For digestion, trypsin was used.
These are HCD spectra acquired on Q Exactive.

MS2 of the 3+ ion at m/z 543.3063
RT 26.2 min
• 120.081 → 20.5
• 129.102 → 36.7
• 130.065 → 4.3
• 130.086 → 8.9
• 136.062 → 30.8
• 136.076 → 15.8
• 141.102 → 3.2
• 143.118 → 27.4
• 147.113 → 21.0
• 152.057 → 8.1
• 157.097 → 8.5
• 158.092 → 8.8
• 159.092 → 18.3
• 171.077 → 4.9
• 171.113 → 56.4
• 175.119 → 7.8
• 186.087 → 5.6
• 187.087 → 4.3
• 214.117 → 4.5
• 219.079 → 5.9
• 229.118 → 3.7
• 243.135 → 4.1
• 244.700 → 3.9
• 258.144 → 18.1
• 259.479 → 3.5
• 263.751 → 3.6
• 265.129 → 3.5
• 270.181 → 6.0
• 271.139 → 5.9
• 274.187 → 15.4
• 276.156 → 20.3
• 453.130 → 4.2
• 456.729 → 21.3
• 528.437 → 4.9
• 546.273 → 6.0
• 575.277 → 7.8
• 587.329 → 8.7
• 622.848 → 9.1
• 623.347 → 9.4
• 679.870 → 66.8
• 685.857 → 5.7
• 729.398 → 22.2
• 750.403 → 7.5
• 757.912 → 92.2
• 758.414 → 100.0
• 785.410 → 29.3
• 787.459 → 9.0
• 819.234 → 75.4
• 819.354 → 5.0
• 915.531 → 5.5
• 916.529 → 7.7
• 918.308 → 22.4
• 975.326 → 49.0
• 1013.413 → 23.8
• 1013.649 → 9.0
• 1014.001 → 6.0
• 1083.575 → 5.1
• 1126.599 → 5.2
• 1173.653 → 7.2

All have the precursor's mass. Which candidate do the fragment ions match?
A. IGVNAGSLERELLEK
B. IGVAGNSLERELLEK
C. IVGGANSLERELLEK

The answer is A. The number of matched b and y ions is 12 for A, 9 for B and 7 for C.

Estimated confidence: 99%
Assignments: y1-H2O = 129.102, y1-NH3 = 130.086, a2 = 143.118, y1 = 147.113, b2 = 171.113, y2-H2O = 258.144, b3 = 270.181, int. GVN = 271.139, y2 = 276.156, y10^2+ = 587.329, y11^2+ = 622.848, y11^2+ isotope = 623.347, y12^2+ = 679.870, y13^2+ = 729.398, y14^2+ = 757.912, y14^2+ isotope = 758.414, y6 = 787.459, b11 = 1126.599, y10 = 1173.653